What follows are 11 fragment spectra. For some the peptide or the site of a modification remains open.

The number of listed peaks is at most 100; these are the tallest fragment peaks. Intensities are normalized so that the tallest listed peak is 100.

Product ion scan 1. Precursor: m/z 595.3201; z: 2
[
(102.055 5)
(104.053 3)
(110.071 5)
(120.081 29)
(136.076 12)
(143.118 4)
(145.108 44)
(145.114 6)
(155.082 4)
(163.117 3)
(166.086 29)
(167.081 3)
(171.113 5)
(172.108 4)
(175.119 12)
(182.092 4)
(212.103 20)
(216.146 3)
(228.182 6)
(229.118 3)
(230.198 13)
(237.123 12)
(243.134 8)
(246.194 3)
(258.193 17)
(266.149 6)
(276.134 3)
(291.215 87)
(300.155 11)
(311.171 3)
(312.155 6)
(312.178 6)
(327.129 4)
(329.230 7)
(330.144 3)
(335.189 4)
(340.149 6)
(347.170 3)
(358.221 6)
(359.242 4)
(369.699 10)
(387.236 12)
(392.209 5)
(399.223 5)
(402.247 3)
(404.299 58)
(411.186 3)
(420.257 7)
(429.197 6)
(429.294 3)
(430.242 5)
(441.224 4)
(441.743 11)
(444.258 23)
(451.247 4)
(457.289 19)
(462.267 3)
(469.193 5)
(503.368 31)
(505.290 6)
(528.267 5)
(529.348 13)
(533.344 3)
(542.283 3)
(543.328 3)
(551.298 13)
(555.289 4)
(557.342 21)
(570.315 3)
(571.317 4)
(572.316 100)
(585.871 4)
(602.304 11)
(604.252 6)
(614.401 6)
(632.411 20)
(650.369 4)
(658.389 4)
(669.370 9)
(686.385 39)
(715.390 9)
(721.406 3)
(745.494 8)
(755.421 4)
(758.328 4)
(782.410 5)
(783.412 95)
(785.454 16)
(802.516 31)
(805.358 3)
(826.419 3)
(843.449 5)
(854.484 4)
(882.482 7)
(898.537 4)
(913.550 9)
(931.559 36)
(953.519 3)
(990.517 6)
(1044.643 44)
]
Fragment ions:
  166.09 y1 +F
  237.12 y2 +A
  216.15 b1 +(itraq4)-A
  329.23 b2 +L
  457.29 b3 +Q
  572.32 b4 +D
  669.37 b5 +P
  783.41 b6 +N
  882.48 b7 +V
  953.52 b8 +A
  555.29 b4-NH3
  429.29 a3
  755.42 a6
  854.48 a7
  311.17 internal PNV
  327.13 internal DPN
  120.08 imm. F
  145.11 intact tag
Peptide call: (itraq4)-ALQDPNVAAF
Confidence in the match: almost certain, 99%
Molecular formula: C51[13C]3H84N13[15N]O16; Calculated monoisotopic mass: 1188.6261 Da; Precursor error: -0.4 ppm; Termini: one end was not made by the enzyme

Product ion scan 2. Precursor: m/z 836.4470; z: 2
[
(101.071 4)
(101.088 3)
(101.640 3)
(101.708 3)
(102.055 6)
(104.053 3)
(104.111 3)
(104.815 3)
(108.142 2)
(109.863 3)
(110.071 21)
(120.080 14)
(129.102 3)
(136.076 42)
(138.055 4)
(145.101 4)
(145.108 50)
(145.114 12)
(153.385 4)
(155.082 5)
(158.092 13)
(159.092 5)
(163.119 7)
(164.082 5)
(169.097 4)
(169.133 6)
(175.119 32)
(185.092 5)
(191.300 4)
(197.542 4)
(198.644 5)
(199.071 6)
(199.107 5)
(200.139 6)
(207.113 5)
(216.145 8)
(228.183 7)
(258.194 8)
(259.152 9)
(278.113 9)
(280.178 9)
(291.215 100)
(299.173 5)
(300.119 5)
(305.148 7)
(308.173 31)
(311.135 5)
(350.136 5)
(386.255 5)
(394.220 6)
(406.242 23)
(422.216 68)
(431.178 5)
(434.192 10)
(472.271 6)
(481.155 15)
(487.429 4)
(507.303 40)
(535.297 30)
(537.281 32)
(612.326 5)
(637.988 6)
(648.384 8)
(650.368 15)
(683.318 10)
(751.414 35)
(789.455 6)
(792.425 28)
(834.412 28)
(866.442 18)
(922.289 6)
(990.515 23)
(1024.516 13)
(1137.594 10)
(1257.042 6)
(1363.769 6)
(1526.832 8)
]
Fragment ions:
  291.22 y1 +K(itraq4)
  406.24 y2 +D
  537.28 y3 +M
  650.37 y4 +I
  751.41 y5 +T
  866.44 y6 +N(deam)
  1024.52 y8 +GT
  1137.59 y9 +L
  308.17 b1 +(itraq4)-Y
  422.22 b2 +N
  535.30 b3 +I
  648.38 b4 +L
  280.18 a1
  394.22 a2
  507.30 a3
  104.05 imm. M
  136.08 imm. Y
  145.11 intact tag
Peptide call: (itraq4)-YNILGTN(deam)TIMDK(itraq4)
Confidence in the match: almost certain, 99%
Molecular formula: C68[13C]6H122N16[15N]2O23S; Calculated monoisotopic mass: 1670.8793 Da; Precursor error: +0.1 ppm

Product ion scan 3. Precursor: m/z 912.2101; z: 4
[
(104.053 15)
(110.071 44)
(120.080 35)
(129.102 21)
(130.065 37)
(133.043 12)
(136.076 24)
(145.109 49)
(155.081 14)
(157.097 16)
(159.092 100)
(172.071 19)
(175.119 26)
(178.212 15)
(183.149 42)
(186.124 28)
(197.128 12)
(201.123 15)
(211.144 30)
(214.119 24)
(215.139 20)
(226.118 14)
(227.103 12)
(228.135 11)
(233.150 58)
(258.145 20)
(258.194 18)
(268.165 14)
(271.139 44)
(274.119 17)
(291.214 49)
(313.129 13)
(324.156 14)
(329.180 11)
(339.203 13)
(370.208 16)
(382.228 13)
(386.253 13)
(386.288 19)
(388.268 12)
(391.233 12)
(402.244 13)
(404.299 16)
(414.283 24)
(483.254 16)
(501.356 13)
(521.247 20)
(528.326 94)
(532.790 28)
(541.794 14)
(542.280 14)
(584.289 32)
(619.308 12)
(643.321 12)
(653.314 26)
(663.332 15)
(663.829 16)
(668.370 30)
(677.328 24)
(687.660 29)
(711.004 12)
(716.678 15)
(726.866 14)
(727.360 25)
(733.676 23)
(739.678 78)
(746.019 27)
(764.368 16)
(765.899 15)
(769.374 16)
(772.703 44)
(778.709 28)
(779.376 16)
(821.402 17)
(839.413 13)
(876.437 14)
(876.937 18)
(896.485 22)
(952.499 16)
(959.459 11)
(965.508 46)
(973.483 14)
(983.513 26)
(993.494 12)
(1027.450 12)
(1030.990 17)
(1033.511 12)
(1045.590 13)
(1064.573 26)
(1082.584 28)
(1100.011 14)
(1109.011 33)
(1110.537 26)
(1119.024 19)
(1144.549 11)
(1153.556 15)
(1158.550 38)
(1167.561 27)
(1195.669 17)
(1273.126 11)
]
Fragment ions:
  233.15 y2 +TL
  258.19 b1 +(itraq4)-L
  414.28 b3 +GV
  528.33 b4 +N
  973.48 b8
  1110.54 b9 +H
  1167.56 b10 +G
  584.29 b10(2+)
  677.33 b11(2+) +W
  726.87 b12(2+) +V
  876.44 b15(2+) +LGE
  1030.99 b18(2+) +HGD
  687.66 b18(3+)
  716.68 b19(3+) +S
  778.71 b21(3+) +SV
  215.14 y2-H2O
  1109.01 b20-H2O(2+)
  1158.55 b21-H2O(2+)
  386.29 a3
  228.14 internal VAG
  258.15 internal GVT
  271.14 internal GVN
  329.18 internal AGVT
  370.21 internal GVNV
  110.07 imm. H
  133.04 imm. C(cam)
  159.09 imm. W
  145.11 intact tag
  876.94 b15(2+) 13C
Peptide call: (itraq4)-LGVNPTSC(cam)HGWVLGEHGDSSVPIWSGVNVAGVTL
Confidence in the match: highly likely, 90%
Molecular formula: C159[13C]3H249N44[15N]O49S; Calculated monoisotopic mass: 3644.8168 Da; Precursor error: -1.5 ppm; Termini: one end was not made by the enzyme

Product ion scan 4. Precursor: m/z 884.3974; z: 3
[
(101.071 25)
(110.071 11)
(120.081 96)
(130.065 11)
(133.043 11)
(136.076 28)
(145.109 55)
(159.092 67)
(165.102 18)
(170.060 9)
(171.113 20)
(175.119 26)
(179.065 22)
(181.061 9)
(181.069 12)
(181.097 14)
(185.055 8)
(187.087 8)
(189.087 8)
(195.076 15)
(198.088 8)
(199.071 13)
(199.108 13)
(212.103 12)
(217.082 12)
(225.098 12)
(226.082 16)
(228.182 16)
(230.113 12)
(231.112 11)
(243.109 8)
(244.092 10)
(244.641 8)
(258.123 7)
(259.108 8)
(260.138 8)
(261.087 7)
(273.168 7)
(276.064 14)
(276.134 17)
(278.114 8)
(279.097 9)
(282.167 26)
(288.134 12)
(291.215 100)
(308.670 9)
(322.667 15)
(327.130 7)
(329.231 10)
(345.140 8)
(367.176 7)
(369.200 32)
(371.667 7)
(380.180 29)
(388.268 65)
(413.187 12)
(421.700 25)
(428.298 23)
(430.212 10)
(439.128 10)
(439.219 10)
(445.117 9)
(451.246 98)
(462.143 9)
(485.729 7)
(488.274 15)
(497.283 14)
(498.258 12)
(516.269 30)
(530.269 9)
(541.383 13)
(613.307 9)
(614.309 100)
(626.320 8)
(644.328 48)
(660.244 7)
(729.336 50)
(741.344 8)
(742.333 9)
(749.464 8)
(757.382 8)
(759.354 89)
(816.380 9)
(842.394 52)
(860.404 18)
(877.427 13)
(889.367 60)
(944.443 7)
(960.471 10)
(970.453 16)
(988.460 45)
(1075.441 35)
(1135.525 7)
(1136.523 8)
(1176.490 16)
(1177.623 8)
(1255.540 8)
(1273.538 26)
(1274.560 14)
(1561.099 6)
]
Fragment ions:
  291.22 y1 +K(itraq4)
  451.25 y2 +C(cam)
  614.31 y3 +Y
  729.34 y4 +D
  889.37 y5 +C(cam)
  1075.44 y6 +W
  1176.49 y7 +T
  1273.54 y8 +P
  282.17 b1 +(itraq4)-H
  369.20 b2 +S
  516.27 b3 +F
  644.33 b4 +Q
  322.67 b4(2+)
  759.35 b5 +D
  380.18 b5(2+)
  860.40 b6 +T
  988.46 b7 +Q
  1135.53 b8 +F
  1255.54 y8-H2O
  498.26 b3-H2O
  626.32 b4-H2O
  741.34 b5-H2O
  742.33 b5-NH3
  371.67 b5-NH3(2+)
  842.39 b6-H2O
  421.70 b6-H2O(2+)
  970.45 b7-H2O
  485.73 b7-H2O(2+)
  488.27 a3
  960.47 a7
  171.11 internal PT-CO
  181.10 internal PT-H2O
  189.09 internal DT-CO
  199.07 internal DT-H2O
  199.11 internal PT
  212.10 internal NP
  217.08 internal DT
  230.11 internal TQ
  243.11 internal QN
  244.09 internal QD
  260.14 internal TW-CO
  276.06 internal C(cam)D
  276.13 internal FQ
  279.10 internal DY
  288.13 internal TW
  327.13 internal QDT-H2O
  345.14 internal QDT
  439.13 internal C(cam)DY
  462.14 internal WC(cam)D
  660.24 internal PTWC(cam)D
  101.07 imm. Q
  110.07 imm. H
  120.08 imm. F
  133.04 imm. C(cam)
  136.08 imm. Y
  159.09 imm. W
  145.11 intact tag
  1136.52 b8 13C
Peptide call: (itraq4)-HSFQDTQFQNPTWC(cam)DYC(cam)K(itraq4) as its M+1 isotope
Confidence in the match: almost certain, 98%
Molecular formula: C111[13C]6H164N30[15N]2O35S2; Calculated monoisotopic mass: 2649.1620 Da

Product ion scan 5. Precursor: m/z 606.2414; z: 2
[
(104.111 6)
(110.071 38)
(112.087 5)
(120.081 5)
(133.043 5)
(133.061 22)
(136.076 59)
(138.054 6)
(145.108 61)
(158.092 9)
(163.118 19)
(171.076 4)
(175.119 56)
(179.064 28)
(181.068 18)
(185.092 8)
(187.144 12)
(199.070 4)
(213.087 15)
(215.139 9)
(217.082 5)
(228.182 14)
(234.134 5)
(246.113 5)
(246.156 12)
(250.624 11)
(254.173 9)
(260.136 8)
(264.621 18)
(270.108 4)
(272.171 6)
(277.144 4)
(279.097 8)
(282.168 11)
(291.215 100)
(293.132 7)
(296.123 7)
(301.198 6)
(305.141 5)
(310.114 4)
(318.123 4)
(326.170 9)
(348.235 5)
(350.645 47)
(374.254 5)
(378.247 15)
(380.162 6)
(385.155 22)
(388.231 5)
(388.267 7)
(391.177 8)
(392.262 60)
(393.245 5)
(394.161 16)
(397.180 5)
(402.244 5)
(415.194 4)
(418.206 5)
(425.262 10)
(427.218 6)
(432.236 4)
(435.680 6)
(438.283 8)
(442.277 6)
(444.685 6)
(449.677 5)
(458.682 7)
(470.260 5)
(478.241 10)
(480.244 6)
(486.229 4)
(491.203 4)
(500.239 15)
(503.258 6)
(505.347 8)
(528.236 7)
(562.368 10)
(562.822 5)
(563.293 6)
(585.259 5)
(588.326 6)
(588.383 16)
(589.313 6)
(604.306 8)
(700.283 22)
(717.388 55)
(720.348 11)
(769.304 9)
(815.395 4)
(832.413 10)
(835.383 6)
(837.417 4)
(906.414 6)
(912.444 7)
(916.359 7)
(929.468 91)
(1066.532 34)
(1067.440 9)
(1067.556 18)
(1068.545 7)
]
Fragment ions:
  133.06 y1 +N
  296.12 y2 +Y
  260.14 b1 +(itraq4)-D
  391.18 b2 +M
  528.24 b3 +H
  585.26 b4 +G
  293.13 b4(2+)
  700.28 b5 +D
  350.65 b5(2+)
  394.16 b6(2+) +S
  916.36 b7 +E
  458.68 b7(2+)
  279.10 y2-NH3
  769.30 b6-H2O
  385.16 b6-H2O(2+)
  449.68 b7-H2O(2+)
  500.24 a3
  310.11 internal HGD
  110.07 imm. H
  136.08 imm. Y
  145.11 intact tag
Peptide call: (itraq4)-DMHGDSEYN
Confidence in the match: almost certain, 99%
Molecular formula: C46[13C]3H70N13[15N]O20S; Calculated monoisotopic mass: 1210.4683 Da; Precursor error: -0.0 ppm; Termini: one end was not made by the enzyme

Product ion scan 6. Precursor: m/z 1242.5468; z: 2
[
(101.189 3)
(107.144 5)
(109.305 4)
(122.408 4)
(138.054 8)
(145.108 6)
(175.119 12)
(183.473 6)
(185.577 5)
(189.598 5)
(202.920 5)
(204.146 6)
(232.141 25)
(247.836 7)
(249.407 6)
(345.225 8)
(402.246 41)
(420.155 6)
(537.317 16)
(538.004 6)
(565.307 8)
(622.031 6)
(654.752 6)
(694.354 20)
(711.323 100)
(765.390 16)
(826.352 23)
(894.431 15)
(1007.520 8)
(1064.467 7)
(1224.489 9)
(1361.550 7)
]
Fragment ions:
  175.12 y1 +R
  711.32 y6
  826.35 y7 +N(deam)
  1064.47 y9 +HT
  1224.49 y10 +C(cam)
  1361.55 y11 +H
  232.14 b1 +(itraq4)-S
  345.23 b2 +I
  402.25 b3 +G
  565.31 b4 +Y
  694.35 b5 +E
  765.39 b6 +A
  894.43 b7 +E
  1007.52 b8 +L
  204.15 a1
  537.32 a4
  145.11 intact tag
Peptide call: (itraq4)-SIGYEAELDHC(cam)HTN(deam)GGYC(cam)VR as its M+1 isotope
Confidence in the match: highly likely, 90%
Molecular formula: C101[13C]3H155N30[15N]O36S2; Calculated monoisotopic mass: 2482.0763 Da

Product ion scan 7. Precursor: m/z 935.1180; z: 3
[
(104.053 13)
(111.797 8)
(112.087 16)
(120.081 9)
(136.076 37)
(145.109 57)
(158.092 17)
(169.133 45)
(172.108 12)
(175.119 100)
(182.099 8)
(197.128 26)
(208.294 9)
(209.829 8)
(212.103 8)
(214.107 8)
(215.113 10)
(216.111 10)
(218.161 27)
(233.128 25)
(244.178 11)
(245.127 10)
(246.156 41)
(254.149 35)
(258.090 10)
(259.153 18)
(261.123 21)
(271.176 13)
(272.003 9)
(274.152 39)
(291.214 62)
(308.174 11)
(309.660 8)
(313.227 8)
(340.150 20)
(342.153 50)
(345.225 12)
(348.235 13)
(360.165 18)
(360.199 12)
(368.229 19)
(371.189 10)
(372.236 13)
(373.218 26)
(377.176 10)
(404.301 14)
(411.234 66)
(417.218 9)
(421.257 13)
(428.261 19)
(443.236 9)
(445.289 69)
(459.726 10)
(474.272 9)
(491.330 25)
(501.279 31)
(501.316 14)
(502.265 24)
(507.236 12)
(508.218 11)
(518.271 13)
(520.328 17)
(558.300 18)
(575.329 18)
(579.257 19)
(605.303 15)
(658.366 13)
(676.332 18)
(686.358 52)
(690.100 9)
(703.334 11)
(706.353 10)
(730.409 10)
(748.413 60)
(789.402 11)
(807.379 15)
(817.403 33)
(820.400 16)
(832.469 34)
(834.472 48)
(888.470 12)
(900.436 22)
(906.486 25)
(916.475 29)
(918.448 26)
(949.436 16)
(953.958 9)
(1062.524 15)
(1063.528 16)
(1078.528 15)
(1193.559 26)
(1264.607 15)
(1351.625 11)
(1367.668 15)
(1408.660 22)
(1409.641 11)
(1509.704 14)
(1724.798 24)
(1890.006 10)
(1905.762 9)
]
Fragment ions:
  291.21 y1 +K(itraq4)
  404.30 y2 +L
  491.33 y3 +S
  748.41 y5 +PC(cam)
  906.49 y7 +GT
  1078.53 y9 +GN(deam)
  259.15 b1 +(itraq4)-N
  372.24 b2 +I
  501.28 b3 +E
  558.30 b4 +G
  686.36 b5 +Q
  817.40 b6 +M
  918.45 b7 +T
  730.41 y5-H2O
  888.47 y7-H2O
  900.44 b7-H2O
  658.37 a5
  789.40 a6
  254.15 internal PVG
  104.05 imm. M
  136.08 imm. Y
  145.11 intact tag
Peptide call: (itraq4)-NIEGQMTPYYPVGMGN(deam)GTPC(cam)SLK(itraq4)
Confidence in the match: highly likely, 90%
Molecular formula: C116[13C]6H191N29[15N]2O38S3; Calculated monoisotopic mass: 2802.3270 Da; Precursor error: +1.8 ppm

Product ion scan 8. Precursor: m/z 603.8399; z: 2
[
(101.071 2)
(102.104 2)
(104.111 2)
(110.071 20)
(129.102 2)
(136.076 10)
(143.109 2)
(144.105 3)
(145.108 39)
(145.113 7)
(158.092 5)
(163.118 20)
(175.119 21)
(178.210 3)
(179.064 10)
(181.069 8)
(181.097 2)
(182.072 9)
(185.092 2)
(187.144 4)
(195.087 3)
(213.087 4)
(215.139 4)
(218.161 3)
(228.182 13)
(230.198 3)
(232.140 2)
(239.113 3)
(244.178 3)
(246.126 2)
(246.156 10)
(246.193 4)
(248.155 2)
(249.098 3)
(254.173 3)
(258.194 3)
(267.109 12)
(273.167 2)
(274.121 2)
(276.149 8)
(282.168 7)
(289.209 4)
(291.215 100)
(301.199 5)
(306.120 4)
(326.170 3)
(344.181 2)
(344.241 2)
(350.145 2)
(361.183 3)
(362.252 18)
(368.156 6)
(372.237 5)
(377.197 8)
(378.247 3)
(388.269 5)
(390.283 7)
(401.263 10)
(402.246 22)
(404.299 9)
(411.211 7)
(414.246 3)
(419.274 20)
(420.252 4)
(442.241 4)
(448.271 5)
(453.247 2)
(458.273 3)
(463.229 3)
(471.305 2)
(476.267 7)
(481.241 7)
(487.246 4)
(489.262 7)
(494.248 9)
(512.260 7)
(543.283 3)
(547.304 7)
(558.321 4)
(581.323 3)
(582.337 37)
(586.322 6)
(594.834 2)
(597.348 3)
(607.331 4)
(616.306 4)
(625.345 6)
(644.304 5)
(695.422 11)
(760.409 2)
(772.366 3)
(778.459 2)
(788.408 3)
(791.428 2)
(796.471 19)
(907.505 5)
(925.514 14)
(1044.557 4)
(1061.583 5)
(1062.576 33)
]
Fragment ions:
  291.22 y1 +K(itraq4)
  419.27 y2 +Q
  582.34 y3 +Y
  695.42 y4 +L
  796.47 y5 +T
  925.51 y6 +E
  282.17 b1 +(itraq4)-H
  411.21 b2 +E
  512.26 b3 +T
  625.35 b4 +L
  788.41 b5 +Y
  401.26 y2-H2O
  402.25 y2-NH3
  778.46 y5-H2O
  907.51 y6-H2O
  494.25 b3-H2O
  607.33 b4-H2O
  254.17 a1
  597.35 a4
  760.41 a5
  594.83 precursor-H2O(2+)
  187.14 internal TL-CO
  215.14 internal TL
  326.17 internal ETL-H2O
  344.18 internal ETL
  101.07 imm. Q
  110.07 imm. H
  136.08 imm. Y
  145.11 intact tag
Peptide call: (itraq4)-HETLYQK(itraq4)
Confidence in the match: almost certain, 99%
Molecular formula: C49[13C]6H87N13[15N]2O15; Calculated monoisotopic mass: 1205.6648 Da; Precursor error: +0.4 ppm; Termini: one end was not made by the enzyme

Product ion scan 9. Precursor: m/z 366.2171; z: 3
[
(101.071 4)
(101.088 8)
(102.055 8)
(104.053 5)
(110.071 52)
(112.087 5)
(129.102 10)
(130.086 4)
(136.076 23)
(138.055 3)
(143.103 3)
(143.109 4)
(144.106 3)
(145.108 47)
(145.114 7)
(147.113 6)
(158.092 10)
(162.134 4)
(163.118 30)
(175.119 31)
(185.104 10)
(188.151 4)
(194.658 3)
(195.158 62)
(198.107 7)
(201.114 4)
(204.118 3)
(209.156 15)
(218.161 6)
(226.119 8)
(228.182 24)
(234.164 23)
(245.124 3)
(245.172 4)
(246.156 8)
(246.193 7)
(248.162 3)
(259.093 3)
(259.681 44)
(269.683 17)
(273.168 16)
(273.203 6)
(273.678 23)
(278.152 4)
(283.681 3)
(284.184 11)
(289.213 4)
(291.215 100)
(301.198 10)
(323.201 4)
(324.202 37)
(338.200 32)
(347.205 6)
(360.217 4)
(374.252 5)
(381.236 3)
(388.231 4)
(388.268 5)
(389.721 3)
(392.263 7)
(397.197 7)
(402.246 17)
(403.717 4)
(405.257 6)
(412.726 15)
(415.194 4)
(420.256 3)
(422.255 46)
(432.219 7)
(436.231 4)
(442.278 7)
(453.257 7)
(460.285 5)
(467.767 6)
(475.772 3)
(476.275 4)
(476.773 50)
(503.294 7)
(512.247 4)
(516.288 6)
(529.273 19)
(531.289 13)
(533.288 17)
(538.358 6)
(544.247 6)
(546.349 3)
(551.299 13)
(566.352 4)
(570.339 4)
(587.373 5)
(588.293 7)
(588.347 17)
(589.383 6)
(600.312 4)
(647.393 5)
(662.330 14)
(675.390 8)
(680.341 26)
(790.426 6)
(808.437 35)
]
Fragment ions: none made
Peptide call: unknown

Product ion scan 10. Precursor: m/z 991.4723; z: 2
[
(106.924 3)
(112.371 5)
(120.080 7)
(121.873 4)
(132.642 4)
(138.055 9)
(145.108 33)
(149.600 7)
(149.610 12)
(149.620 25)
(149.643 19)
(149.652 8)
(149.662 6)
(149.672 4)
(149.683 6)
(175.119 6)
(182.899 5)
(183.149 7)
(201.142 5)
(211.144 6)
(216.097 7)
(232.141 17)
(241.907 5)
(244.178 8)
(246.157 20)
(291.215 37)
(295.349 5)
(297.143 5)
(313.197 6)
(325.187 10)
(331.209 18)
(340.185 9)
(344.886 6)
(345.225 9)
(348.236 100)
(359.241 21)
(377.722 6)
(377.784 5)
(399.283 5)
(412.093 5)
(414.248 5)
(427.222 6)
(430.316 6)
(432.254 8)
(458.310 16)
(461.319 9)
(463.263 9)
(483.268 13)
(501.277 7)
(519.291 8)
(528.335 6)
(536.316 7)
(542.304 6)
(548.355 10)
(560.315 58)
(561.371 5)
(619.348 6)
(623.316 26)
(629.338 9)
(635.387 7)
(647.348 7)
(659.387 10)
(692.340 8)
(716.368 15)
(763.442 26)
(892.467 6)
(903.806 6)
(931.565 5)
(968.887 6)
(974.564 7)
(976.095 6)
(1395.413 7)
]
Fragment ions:
  291.22 y1 +K(itraq4)
  348.24 y2 +G
  461.32 y3 +I
  548.36 y4 +S
  635.39 y5 +S
  763.44 y7 +GA
  244.18 b1 +(itraq4)-V
  345.23 b2 +T
  623.32 b4 +YD
  331.21 y2-NH3
  692.34 b5-H2O
  216.10 internal GAS
  120.08 imm. F
  145.11 intact tag
Peptide call: (itraq4)-VTYDSFC(cam)SN(deam)GASSIGK(itraq4)
Confidence in the match: highly likely, 90%
Molecular formula: C79[13C]6H132N20[15N]2O30S; Calculated monoisotopic mass: 1980.9342 Da; Precursor error: -2.1 ppm

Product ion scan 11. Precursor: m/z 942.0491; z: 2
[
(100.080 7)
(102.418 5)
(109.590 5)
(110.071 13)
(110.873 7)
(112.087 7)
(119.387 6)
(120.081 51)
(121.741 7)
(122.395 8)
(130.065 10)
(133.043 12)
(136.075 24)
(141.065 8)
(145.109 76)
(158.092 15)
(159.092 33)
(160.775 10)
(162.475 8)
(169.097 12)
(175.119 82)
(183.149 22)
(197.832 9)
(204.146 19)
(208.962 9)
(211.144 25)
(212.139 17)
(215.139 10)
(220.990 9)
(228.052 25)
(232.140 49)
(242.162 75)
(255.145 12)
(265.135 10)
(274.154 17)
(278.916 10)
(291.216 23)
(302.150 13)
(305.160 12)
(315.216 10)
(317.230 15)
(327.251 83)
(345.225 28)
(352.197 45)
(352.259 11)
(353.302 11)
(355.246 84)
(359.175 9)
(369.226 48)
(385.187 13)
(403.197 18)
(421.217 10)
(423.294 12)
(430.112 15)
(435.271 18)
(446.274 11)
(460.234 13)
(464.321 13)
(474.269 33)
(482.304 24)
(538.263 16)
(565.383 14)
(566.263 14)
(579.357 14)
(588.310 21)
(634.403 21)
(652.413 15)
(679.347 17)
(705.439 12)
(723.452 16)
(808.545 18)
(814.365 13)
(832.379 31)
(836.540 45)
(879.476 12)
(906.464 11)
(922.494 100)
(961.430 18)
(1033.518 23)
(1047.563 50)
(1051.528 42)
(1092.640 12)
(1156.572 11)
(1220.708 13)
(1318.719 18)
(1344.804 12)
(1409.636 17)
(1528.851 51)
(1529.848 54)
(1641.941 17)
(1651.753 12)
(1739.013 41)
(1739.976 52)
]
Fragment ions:
  175.12 y1 +R
  369.23 y3 +PP
  482.30 y4 +I
  879.48 y7 +FSY
  1047.56 y9 +PA
  1318.72 y12 +SAL
  1528.85 y14 +PI
  1641.94 y15 +L
  242.16 b1 +(itraq4)-P
  355.25 b2 +L
  565.38 b4 +PI
  652.41 b5 +S
  723.45 b6 +A
  836.54 b7 +L
  158.09 y1-NH3
  255.15 y2-NH3
  352.20 y3-NH3
  634.40 b5-H2O
  705.44 b6-H2O
  1220.71 b11-H2O
  327.25 a2
  808.55 a7
  403.20 internal PAFS
  566.26 internal PAFSY
  679.35 internal PAFSYI
  112.09 imm. R-NH3
  120.08 imm. F
  136.08 imm. Y
  145.11 intact tag
  1529.85 y14 13C
Peptide call: (itraq4)-PLPISALPAFSYIPPR
Confidence in the match: almost certain, 99%
Molecular formula: C89[13C]3H143N20[15N]O21; Calculated monoisotopic mass: 1882.0838 Da; Precursor error: -0.1 ppm

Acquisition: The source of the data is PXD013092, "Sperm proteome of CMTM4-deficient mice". Sample: Mus musculus. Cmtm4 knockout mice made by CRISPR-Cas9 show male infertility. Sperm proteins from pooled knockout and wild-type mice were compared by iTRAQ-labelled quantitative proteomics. The sample: material: sperm; itraq mix: Cmtm4 knockout and wild type. Proteolysis was carried out with trypsin. Instrument = Q Exactive.